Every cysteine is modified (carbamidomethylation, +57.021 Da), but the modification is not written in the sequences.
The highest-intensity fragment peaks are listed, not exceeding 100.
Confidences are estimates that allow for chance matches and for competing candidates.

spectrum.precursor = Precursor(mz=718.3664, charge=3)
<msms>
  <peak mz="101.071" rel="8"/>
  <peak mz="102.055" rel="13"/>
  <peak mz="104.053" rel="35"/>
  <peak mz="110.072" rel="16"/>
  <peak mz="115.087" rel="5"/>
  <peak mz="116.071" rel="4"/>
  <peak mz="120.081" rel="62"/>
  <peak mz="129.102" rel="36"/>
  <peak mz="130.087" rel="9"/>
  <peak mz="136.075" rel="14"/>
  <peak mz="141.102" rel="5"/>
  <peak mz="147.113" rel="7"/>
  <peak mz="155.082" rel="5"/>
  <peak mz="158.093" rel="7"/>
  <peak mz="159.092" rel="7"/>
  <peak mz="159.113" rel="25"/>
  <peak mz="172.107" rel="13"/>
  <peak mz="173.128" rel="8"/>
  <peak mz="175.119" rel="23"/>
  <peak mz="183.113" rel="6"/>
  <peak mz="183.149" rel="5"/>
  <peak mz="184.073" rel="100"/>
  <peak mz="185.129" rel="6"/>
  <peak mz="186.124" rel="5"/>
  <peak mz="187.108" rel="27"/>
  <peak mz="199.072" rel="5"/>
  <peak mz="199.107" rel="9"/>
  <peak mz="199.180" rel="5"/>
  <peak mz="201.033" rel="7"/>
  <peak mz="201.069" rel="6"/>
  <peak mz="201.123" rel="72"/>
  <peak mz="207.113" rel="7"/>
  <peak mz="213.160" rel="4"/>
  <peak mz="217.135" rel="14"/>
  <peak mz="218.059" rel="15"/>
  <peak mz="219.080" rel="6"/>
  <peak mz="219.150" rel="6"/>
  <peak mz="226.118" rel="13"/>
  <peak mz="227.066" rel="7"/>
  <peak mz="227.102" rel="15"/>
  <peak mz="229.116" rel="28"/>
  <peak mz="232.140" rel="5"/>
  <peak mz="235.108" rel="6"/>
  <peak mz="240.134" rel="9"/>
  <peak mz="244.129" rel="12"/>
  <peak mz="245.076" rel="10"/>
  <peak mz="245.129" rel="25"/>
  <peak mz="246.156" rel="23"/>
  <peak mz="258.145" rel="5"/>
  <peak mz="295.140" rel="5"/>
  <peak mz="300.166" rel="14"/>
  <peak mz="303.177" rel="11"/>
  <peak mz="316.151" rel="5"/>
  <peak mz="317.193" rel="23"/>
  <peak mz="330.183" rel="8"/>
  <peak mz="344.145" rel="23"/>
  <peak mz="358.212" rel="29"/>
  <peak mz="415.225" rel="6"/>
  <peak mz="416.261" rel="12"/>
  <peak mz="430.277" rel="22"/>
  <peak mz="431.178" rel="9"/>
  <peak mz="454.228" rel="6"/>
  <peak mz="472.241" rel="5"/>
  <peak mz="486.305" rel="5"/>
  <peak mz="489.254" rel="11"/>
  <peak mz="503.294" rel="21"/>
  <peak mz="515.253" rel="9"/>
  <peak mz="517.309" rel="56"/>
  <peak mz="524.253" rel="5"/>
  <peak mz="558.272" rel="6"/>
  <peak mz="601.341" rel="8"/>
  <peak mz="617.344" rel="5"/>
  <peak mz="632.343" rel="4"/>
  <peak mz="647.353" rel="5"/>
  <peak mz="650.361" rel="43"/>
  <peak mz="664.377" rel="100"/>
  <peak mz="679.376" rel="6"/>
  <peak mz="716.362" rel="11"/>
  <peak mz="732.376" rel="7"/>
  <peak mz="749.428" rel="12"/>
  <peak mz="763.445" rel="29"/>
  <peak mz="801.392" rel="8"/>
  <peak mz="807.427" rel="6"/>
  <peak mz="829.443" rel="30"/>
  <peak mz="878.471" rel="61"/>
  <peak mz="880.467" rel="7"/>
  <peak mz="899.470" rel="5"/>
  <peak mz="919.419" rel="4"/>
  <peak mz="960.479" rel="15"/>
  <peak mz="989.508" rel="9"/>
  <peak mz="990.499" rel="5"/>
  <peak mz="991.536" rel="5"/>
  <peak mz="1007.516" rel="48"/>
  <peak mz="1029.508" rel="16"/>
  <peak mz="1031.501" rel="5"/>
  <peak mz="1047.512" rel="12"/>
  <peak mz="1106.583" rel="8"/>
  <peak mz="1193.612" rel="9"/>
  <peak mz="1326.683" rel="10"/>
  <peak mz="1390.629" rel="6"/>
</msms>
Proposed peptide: DLDKPFLMSVEDVFSIAGR[+14.0157] (tentative); or DLDKPFLMSVED[+14.0157]VFSIAGR (speculative)
Same sequence; the site is what is uncertain.
Precursor neutral mass: 2152.077 Da
Assignments under the best match: 664.377: y6, 201.123: a2, 120.081: imm(F), 878.471: y8, 517.309: y5, 1007.516: y9, 104.053: imm(M), 829.443: b7, 763.445: y7, 358.212: int PFL, 229.116: b2, 187.108: int SV, 159.113: int SV-CO, 245.129: int PF, 317.193: y3, 246.156: y2, 344.145: b3, 430.277: y4, 1029.508: b9-H2O, 960.479: b8, 217.135: int PF-CO, 300.166: y3-NH3, 172.107: y1-NH3, 102.055: imm(E), 1047.512: b9, 244.129: int DK, 716.362: b6, 489.254: int PFLM, 245.076: int ED, 989.508: y9-H2O, 1193.612: y11, 431.178: int SVED, 515.253: b9-H2O²⁺, 1106.583: y10, 207.113: int FS-CO, 227.066: int ED-H2O, 235.108: int FS, 219.080: int MS, 185.129: int IA, 201.069: int MS-H2O, 454.228: b4-H2O, 415.225: b7²⁺, 486.305: int KPFL, 472.241: b4, 647.353: y6-NH3, 316.151: a3, 990.499: y9-NH3

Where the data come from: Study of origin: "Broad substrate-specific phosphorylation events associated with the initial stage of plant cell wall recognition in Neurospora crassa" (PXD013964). Source organism: Neurospora crassa. Recorded for this sample: strain: FGSC 2489; genotype: wild type; medium: Vogel's salts, pre-grown on 2% sucrose; treatment: glucomannodextrins; dose: 2 mM; time: 2 minute. Proteins were subjected to digestion with trypsin. MS instrument: Q Exactive.